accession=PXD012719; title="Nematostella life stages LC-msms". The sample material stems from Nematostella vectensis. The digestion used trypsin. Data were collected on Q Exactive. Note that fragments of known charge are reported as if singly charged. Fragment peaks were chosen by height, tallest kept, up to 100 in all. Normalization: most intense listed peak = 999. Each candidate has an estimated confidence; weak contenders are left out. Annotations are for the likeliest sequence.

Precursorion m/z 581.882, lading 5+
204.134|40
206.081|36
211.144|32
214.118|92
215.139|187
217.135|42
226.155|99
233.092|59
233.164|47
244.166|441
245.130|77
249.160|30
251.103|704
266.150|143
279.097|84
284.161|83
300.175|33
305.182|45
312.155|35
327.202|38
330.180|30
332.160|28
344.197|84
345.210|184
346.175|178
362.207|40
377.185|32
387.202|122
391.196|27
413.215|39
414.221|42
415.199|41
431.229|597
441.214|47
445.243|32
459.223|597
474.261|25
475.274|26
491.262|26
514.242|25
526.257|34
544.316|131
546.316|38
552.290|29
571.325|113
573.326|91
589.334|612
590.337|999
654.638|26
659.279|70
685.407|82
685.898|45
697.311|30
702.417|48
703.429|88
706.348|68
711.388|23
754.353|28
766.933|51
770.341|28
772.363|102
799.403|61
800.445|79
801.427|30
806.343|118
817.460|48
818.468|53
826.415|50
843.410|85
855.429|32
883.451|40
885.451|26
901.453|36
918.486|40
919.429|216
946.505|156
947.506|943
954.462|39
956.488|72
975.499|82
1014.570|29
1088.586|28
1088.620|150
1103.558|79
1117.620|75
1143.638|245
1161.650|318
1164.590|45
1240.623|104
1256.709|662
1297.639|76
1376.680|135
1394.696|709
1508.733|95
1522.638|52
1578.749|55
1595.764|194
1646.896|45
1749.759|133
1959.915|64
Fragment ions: y2 +GK at 204.134; y3 +T at 305.182; y4 +W at 491.262; y6 +TN at 706.348; y7 +H at 843.410; y8 +I at 956.488; y9 +F at 1103.558; y9++ at 552.290; y10 +H at 1240.623; y11 +G at 1297.639; y12 +P at 1394.696; y13 +N at 1508.733; y14 +S at 1595.764; y23^5 at 526.257; b2 +DY at 279.097; y12-H2O at 1376.680; y14-NH3 at 1578.749; a2 at 251.103
Proposed sequence: DYFGAHTYELLSNPGHFIHTNWTGK (prob. 99%)
Modified residues: none | Calculated monoisotopic mass: 2904.3620 Da | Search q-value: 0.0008 | Species: Nematostella vectensis | Measured neutral mass: 2904.374 Da | Stretches of unproven order: D1-Y2, F3-L11, T20-N21, G24-K25